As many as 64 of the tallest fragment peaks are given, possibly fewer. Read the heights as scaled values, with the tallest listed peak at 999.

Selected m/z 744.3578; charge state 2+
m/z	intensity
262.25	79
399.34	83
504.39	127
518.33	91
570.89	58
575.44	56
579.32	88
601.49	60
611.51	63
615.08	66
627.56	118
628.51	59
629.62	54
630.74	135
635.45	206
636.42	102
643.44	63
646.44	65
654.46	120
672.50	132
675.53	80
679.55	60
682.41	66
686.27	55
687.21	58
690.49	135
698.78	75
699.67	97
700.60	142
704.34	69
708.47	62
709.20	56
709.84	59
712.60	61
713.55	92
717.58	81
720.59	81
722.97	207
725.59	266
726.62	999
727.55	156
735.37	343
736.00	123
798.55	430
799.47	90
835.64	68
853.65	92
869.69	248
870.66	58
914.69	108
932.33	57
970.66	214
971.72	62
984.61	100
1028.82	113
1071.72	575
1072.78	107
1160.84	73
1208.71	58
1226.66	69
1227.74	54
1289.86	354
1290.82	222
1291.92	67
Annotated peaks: no assignments
Putative IDs: not identified

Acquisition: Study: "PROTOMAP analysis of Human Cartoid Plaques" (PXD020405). This sample is of Homo sapiens origin. The sample: material: carotid atherosclerotic plaque tissue; clinical group: carotid atherosclerosis; method: SDS-PAGE in-gel tryptic digest, label-free LC-MS/MS; fraction: gel band 9. The protease here was trypsin. Fragmented by CID. Low-resolution MS/MS; allow 0.5 m/z on fragment masses.